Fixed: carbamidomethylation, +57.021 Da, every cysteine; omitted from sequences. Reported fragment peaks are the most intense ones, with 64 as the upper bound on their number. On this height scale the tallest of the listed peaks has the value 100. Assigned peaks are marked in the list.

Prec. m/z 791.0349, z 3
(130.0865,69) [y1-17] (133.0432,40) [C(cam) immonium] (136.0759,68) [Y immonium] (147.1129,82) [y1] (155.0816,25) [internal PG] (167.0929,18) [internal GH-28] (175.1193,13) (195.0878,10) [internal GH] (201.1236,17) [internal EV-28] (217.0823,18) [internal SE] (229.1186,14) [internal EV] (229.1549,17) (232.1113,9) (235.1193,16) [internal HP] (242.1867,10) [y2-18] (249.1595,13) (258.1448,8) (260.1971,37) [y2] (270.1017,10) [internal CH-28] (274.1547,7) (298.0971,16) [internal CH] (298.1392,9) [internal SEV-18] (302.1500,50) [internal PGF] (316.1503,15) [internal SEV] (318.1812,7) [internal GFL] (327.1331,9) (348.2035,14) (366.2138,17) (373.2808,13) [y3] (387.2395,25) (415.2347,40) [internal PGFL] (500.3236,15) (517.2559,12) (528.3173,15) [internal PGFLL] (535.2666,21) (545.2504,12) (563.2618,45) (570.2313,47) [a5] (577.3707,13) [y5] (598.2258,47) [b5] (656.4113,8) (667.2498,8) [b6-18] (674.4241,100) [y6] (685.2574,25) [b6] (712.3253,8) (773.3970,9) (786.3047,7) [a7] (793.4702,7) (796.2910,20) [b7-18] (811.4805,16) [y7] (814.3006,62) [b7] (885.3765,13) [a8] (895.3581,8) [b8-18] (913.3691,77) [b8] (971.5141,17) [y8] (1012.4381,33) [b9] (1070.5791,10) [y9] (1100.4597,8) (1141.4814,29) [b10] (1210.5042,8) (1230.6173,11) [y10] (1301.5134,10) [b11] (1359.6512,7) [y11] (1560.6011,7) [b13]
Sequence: [-17.0265]-QEYGHSEVVECVCHPGFLLK, 99%
PTMs: cyclisation to pyroglutamate on the N-terminus
Share of listed intensity explained: 80%
Bond coverage: 14 of 19
Protein: Complement factor H (CFH, F7E3H8)
Position in protein: 655-674
Measured neutral mass: 2370.083 Da

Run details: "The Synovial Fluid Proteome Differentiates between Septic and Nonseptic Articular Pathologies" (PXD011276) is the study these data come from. This one is from Equus caballus. The sample was digested using trypsin. Spectrometer: Q Exactive.